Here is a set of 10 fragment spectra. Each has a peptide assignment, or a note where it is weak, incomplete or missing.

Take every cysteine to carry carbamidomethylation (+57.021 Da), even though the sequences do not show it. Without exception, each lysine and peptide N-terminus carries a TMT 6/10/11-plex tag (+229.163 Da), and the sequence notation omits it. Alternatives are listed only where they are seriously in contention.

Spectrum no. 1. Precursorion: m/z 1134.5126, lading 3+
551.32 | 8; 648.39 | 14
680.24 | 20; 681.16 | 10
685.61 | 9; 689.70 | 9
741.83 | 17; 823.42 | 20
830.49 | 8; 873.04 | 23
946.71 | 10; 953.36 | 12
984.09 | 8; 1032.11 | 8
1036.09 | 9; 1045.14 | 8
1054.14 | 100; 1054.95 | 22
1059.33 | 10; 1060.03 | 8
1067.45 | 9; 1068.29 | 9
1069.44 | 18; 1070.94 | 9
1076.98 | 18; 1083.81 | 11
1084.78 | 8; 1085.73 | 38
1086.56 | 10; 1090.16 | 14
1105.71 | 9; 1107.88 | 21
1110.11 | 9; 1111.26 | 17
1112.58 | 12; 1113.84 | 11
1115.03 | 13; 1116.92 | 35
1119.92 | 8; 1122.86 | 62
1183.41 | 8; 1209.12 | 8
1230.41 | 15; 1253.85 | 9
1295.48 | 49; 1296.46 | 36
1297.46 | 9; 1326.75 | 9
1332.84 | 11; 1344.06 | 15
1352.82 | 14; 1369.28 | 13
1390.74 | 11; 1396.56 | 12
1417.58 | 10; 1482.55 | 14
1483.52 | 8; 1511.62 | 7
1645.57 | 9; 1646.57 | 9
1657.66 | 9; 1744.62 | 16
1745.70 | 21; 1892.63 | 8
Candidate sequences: {"VS(+79.97)PSSTEADGELYVFNTPSGTSSVETQM(+15.99)R": "50%", "VSPSS(+79.97)TEADGELYVFNTPSGTSSVETQM(+15.99)R": "15%", "VSPS(+79.97)STEADGELYVFNTPSGTSSVETQM(+15.99)R": "15%", "VSPSST(+79.97)EADGELYVFNTPSGTSSVETQM(+15.99)R": "5%"}
Fragment ions, taking the likeliest candidate:
y4 551.32
y8 953.36
y10 1111.26
y12 1295.48
y12^2 648.39
y13 1396.56
y15 1657.66
y20^2 1110.11
b8 1068.29
b9 1183.41
b11 1369.28
b12 1482.55
b13 1645.57
b14 1744.62
b14^2 873.04
b15^2 946.71
b17-H2O^2 1045.14
y5 or b4 680.24
b17^2 or y9 1054.14
y12 13C 1296.46
b12 13C 1483.52
b13 13C 1646.57

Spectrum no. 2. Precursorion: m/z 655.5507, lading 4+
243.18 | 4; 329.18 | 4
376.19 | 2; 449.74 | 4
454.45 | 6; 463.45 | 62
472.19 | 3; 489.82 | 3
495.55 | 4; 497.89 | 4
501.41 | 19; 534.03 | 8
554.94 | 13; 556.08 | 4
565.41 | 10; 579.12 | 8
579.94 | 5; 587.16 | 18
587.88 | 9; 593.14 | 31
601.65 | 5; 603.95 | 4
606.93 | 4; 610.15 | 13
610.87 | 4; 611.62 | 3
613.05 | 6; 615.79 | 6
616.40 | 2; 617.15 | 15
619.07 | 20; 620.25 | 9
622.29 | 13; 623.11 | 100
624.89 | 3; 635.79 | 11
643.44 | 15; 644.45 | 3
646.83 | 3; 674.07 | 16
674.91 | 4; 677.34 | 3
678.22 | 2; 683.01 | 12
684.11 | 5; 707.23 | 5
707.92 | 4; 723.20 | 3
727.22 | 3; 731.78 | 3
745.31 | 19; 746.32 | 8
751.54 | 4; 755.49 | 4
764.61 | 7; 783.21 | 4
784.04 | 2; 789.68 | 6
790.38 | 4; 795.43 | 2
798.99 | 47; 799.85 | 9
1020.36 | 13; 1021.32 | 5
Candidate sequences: {"LEASDCDHQQNS(+79.97)PTLERPGR": "98%"}
Fragment ions:
y3 329.18
y8^2 463.45
y10^2 603.95
b2 472.19
b5 745.31
b7 1020.36
b8^2 579.12
b9^2 643.44
y9-H3PO4^2 497.89
y10-H3PO4^2 554.94
y11-H3PO4^2 619.07
y12-H3PO4^2 683.01
y13-H3PO4^2 751.54
y15-H3PO4^3 593.14
b12-H3PO4^2 798.99
b5 13C 746.32
b7 13C 1021.32

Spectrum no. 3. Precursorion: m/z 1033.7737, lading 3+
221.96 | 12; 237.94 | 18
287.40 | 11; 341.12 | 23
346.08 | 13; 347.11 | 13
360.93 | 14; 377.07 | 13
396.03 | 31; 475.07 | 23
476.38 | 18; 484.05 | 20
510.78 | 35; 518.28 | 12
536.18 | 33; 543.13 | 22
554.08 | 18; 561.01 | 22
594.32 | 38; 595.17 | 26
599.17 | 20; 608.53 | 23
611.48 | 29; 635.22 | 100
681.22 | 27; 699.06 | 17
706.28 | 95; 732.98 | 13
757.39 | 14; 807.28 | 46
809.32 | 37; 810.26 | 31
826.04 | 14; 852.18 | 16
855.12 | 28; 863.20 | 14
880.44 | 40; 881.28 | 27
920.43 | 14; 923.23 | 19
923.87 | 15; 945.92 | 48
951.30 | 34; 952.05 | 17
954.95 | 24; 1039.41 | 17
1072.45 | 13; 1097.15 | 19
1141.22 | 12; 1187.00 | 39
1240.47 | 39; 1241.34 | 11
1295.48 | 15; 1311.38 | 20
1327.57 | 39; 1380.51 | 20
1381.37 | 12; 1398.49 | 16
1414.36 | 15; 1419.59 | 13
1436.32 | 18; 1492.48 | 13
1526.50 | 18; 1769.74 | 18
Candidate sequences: {"GGSYSQAASSDSAQGS(+79.97)DM(+15.99)S(+79.97)LTACKV": "45%", "GGSYSQAAS(+79.97)SDSAQGS(+79.97)DM(+15.99)SLTACKV": "15%", "GGSYSQAAS(+79.97)SDSAQGSDM(+15.99)S(+79.97)LTACKV": "15%", "GGSYSQAAS(+79.97)SDS(+79.97)AQGSDM(+15.99)SLTACKV": "5%", "none of these": "20%"}
Fragment ions, taking the likeliest candidate:
y2 475.07
y3 635.22
y4 706.28
y5 807.28
y6 920.43
b4 594.32
b5 681.22
b6 809.32
b7 880.44
b8 951.30
b8^2 476.38
b11 1240.47
b12 1327.57
b13 1398.49
b14 1526.50
y19-H3PO4^2 1097.15
b13-H2O 1380.51
b7 13C 881.28
b11 13C 1241.34
b13-H2O 13C 1381.37

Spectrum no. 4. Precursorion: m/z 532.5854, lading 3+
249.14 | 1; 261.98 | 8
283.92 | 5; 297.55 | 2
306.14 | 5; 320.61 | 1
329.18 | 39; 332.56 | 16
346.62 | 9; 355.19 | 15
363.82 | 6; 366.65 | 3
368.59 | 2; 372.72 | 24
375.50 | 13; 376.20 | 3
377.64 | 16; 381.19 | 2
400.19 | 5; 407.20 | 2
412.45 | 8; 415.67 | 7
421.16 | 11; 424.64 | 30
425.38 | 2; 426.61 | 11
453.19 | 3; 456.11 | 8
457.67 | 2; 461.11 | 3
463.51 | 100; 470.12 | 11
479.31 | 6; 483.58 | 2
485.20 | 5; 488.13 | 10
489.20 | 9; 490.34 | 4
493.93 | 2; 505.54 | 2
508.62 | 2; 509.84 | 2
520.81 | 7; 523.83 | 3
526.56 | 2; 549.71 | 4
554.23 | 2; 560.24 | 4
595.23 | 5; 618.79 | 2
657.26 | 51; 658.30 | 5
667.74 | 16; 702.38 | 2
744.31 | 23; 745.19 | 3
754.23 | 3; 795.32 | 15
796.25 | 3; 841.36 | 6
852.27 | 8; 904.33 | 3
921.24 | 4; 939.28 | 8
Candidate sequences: {"TS(+79.97)PPCSPANLSR": "85%", "T(+79.97)SPPCSPANLSR": "15%"}
Fragment ions, taking the likeliest candidate:
y2 261.98
y4 489.20
y5 560.24
y6 657.26
y6^2 329.18
y7 744.31
y7^2 372.72
y8 904.33
y10^2 549.71
b3 595.23
b4^2 346.62
b5 852.27
b5^2 426.61
b6 939.28
b10^2 667.74
b2-H3PO4 400.19
b5-H3PO4 754.23
b5-H3PO4^2 377.64
b6-H3PO4 841.36
b6-H3PO4^2 421.16
a2 or b6^2 470.12
y4 13C 490.34
y6 13C 658.30
y7 13C 745.19

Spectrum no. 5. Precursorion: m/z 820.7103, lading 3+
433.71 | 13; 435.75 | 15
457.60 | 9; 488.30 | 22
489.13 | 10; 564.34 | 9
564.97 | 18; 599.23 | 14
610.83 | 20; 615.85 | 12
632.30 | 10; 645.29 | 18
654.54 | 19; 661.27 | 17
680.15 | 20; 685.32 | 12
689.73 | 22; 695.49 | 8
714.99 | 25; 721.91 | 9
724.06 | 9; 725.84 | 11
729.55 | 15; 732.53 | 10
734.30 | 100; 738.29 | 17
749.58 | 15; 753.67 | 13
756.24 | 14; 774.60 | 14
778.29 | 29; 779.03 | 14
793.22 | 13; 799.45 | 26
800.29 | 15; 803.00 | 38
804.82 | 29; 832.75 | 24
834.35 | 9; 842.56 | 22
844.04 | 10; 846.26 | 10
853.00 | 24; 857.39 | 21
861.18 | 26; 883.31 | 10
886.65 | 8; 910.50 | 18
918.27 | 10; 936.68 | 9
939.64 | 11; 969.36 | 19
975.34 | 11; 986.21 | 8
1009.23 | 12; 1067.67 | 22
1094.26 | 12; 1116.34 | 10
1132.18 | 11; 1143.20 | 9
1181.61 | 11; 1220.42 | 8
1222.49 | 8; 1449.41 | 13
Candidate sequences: no confident match

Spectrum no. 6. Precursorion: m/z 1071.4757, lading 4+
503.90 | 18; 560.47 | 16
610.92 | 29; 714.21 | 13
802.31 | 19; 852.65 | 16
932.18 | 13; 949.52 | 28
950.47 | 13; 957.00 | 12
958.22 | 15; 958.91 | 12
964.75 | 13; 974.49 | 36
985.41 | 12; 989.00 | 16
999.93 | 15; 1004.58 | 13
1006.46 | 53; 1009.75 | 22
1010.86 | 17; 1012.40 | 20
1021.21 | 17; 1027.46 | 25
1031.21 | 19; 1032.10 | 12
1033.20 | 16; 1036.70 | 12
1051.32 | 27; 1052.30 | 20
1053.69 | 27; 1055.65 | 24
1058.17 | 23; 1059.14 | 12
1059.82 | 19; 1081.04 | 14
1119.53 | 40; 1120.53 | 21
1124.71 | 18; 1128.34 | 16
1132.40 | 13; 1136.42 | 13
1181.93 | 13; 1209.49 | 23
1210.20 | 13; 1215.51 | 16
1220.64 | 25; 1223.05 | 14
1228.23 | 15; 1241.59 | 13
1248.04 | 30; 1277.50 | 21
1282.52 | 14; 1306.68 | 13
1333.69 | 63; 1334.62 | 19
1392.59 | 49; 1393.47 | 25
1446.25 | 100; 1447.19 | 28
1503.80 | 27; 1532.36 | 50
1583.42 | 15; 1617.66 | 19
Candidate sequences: unidentified

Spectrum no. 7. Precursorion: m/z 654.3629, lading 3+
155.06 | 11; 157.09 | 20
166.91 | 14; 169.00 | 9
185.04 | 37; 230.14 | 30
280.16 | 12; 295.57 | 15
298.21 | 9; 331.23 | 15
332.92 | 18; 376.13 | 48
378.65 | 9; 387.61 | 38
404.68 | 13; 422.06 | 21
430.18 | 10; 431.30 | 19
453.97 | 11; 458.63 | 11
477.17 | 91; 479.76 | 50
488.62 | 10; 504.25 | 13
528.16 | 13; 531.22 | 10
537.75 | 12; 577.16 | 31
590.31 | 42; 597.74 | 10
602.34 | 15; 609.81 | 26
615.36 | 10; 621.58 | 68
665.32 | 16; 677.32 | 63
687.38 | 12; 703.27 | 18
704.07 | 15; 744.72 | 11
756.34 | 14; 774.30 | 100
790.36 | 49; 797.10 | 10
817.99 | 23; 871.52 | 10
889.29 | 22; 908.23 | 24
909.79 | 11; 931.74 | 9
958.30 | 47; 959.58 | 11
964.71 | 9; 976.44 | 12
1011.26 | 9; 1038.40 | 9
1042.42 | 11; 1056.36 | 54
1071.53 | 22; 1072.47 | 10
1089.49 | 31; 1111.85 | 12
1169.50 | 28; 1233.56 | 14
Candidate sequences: {"TVFSGSVS(+79.97)IPSITK": "50%", "TVFS(+79.97)GSVSIPSITK": "25%", "TVFSGS(+79.97)VSIPSITK": "25%"}
Fragment ions, taking the likeliest candidate:
y1 376.13
y2 477.17
y3 590.31
y3^2 295.57
y4 677.32
y5 774.30
y5^2 387.61
b1 331.23
b2 430.18
b8^2 537.75
y5-H2O 756.34
b5-H2O 703.27
b6-H2O 790.36
b8-H3PO4 976.44
b8-H2O 1056.36
b8-H3PO4^2 488.62
b9-H3PO4 1089.49
y7^2 or y8-H3PO4^2 528.16
y8^2 or b3 577.16
p-H3PO4^3 621.58

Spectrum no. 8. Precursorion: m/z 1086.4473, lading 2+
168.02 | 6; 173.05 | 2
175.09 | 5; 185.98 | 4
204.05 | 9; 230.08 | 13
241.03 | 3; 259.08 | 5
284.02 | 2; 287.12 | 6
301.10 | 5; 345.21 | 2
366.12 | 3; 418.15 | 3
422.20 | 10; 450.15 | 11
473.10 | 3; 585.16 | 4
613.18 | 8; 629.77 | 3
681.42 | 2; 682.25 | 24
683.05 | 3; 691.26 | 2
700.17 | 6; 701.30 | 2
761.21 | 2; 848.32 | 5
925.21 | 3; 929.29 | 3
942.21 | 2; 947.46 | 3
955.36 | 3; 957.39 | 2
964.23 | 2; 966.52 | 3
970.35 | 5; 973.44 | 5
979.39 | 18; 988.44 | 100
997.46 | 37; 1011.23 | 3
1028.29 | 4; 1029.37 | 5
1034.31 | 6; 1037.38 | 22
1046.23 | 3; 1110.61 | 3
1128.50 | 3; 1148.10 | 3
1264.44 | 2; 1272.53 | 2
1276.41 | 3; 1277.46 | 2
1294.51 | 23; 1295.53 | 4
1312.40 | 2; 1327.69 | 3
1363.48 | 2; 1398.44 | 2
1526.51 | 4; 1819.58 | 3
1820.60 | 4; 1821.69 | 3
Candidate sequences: {"GYYS(+79.97)PYSVSGSGSTAGS(+79.97)R": "80%", "GYYS(+79.97)PYSVSGSGS(+79.97)TAGSR": "5%", "GYYS(+79.97)PYSVSGSGST(+79.97)AGSR": "5%"}
Fragment ions, taking the likeliest candidate:
y1 175.09
b1 287.12
b2 450.15
b3 613.18
y3-H3PO4 301.10
y5-H3PO4 473.10
y9-H3PO4 761.21
y10-H3PO4 848.32
y10-NH3 929.29
y11-H3PO4 947.46
y11-NH3 1028.29
y12-H3PO4 1034.31
y14-H3PO4 1294.51
b4-H3PO4 682.25
b6-H3PO4 942.21
b7-H3PO4 1029.37
b8-H3PO4 1128.50
b10-H3PO4 1272.53
a1 259.08
a2 422.20
a3 585.16
p-H3PO4^2 1037.38

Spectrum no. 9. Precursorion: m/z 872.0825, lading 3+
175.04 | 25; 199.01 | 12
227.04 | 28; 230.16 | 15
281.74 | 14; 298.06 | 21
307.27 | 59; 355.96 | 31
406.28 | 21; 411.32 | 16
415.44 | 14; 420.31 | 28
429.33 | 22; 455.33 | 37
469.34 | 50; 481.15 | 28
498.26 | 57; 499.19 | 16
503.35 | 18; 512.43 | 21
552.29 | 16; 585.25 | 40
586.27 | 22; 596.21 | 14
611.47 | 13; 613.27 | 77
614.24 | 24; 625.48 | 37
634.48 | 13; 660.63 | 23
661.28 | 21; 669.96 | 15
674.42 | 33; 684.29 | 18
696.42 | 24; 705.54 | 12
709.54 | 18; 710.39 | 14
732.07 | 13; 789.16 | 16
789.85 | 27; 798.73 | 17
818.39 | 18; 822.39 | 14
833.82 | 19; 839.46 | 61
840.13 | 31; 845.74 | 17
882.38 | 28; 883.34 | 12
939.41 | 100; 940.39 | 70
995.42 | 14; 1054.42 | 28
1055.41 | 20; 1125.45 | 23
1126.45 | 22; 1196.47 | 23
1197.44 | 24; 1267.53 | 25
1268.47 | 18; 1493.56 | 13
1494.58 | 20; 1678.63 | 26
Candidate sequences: {"TRGS(+79.97)PEPSPEAAADGPTVSPPER": "70%", "T(+79.97)RGSPEPSPEAAADGPTVSPPER": "20%", "TRGSPEPS(+79.97)PEAAADGPTVSPPER": "10%"}
Fragment ions, taking the likeliest candidate:
y1 175.04
y4 498.26
y5 585.25
y6 684.29
y8 882.38
y9 939.41
y10 1054.42
y11 1125.45
y12 1196.47
y13 1267.53
y13^2 634.48
y15 1493.56
b10^2 674.42
y4-NH3 481.15
b4-H3PO4 613.27
b4-H3PO4^2 307.27
b6-H3PO4^2 420.31
b8-H3PO4^2 512.43
b11-H3PO4^2 661.28
b12-H3PO4^2 696.42
b13-H3PO4^2 732.07
b14-H3PO4^2 789.85
b5-H3PO4^2 or b4^2 355.96
b10-H3PO4^2 or y13-H2O^2 625.48
y4 13C 499.19
b4-H3PO4 13C 614.24
y8 13C 883.34
y9 13C 940.39
y10 13C 1055.41
y13 13C 1268.47

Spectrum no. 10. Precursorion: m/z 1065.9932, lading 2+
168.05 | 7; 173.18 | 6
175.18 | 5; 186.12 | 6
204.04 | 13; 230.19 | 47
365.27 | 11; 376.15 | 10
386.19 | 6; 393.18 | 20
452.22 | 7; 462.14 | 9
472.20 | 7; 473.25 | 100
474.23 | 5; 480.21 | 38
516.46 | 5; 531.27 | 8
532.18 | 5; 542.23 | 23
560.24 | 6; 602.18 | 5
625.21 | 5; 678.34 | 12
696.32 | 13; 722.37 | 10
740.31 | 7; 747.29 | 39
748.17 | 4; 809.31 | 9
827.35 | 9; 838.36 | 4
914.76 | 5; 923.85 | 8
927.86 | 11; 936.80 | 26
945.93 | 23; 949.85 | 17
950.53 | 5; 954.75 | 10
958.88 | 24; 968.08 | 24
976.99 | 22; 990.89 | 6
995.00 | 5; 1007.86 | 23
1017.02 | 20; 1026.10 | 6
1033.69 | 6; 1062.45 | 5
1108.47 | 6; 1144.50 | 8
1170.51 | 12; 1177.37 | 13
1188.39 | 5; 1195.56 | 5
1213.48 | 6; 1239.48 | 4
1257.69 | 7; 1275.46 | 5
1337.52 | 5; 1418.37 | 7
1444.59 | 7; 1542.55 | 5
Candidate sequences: {"YSPTS(+79.97)PTYSPTS(+79.97)PK": "60%", "YSPTS(+79.97)PTYSPT(+79.97)SPK": "20%", "YSPTSPT(+79.97)YSPTS(+79.97)PK": "5%", "none of these": "15%"}
Fragment ions, taking the likeliest candidate:
y1 376.15
y2 473.25
y5 838.36
b1 393.18
b2 480.21
b4 678.34
y3-H3PO4 542.23
y5-H3PO4 740.31
b2-H2O 462.14
b3-NH3 560.24
b5-H3PO4 747.29
b8-H3PO4 1108.47
b8-H2O 1188.39
b9-H3PO4 1195.56
b9-H2O 1275.46
a1 365.27
a2 452.22
b5-H2O or y6-H3PO4 827.35
p-H3PO4^2 1017.02
y2 13C 474.23
b5-H3PO4 13C 748.17

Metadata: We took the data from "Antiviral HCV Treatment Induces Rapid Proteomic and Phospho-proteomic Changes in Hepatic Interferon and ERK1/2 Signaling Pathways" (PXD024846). The sample was obtained from Homo sapiens. Instrument for these spectra: Orbitrap Fusion. Fragment tolerance: 0.5 m/z.